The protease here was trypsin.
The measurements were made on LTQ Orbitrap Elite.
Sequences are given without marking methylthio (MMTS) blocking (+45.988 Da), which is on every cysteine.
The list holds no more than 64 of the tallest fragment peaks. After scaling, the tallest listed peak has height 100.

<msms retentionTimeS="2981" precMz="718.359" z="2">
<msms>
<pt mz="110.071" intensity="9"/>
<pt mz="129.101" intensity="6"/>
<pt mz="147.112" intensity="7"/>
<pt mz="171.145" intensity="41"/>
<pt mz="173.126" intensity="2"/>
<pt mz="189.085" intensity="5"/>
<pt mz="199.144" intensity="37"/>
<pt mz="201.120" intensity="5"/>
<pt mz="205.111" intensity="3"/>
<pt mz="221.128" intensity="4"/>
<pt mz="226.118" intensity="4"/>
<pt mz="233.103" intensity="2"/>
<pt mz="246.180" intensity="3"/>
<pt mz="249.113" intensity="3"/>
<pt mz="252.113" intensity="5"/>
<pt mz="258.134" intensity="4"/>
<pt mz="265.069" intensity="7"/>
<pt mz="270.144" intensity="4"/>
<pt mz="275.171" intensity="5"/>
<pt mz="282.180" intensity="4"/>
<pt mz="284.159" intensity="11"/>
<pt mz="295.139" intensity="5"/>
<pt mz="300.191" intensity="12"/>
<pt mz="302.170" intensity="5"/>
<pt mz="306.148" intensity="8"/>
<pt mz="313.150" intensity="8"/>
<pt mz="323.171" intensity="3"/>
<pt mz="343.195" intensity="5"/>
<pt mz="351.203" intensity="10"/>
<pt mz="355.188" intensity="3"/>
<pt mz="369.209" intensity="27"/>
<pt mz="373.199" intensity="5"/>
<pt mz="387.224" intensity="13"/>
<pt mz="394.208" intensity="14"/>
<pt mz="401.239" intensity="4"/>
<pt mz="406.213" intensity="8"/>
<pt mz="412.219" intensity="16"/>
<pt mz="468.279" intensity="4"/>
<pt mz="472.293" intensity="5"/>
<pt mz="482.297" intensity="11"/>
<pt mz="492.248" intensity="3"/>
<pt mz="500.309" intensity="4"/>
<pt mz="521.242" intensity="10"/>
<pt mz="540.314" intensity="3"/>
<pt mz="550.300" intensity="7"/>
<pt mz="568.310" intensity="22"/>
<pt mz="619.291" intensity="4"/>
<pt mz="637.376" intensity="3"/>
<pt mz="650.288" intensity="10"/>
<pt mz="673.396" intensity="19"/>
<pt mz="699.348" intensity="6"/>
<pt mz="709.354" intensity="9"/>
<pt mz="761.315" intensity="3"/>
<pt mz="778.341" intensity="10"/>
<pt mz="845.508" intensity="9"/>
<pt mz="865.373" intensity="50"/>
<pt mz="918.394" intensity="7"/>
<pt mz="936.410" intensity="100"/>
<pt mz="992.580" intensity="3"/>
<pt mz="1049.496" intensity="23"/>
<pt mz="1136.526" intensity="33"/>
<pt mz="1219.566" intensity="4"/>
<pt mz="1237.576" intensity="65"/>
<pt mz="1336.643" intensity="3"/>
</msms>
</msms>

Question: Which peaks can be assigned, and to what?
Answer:
m/z 129.101: y1-H2O
m/z 147.112: y1
m/z 189.085: int TS
m/z 199.144: b2
m/z 275.171: y2
m/z 282.180: b3-H2O
m/z 284.159: int TSI-H2O
m/z 300.191: b3
m/z 302.170: int TSI
m/z 387.224: b4
m/z 401.239: int VTSI
m/z 406.213: y3
m/z 482.297: b5-H2O
m/z 500.309: b5
m/z 521.242: y4
m/z 619.291: y11++
m/z 650.288: y5
m/z 709.354: parent-H2O++
m/z 761.315: y6-NH3
m/z 778.341: y6
m/z 865.373: y7
m/z 918.394: y8-H2O
m/z 936.410: y8
m/z 1049.496: y9
m/z 1136.526: y10
m/z 1219.566: y11-H2O
m/z 1237.576: y11
m/z 1336.643: y12

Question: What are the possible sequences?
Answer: VVTSIASQEDMQK
How sure: confident, 99%

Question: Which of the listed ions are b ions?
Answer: b2, b3, b4 and b5.

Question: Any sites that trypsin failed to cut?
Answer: None were missed.

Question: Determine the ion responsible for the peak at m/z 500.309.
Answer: That's b5 at m/z 500.309, in other words the first 5 residues (VVTSI), charge 1+.

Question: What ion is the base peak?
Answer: m/z 936.410 is y8: the last 8 residues (ASQEDMQK), charge 1+.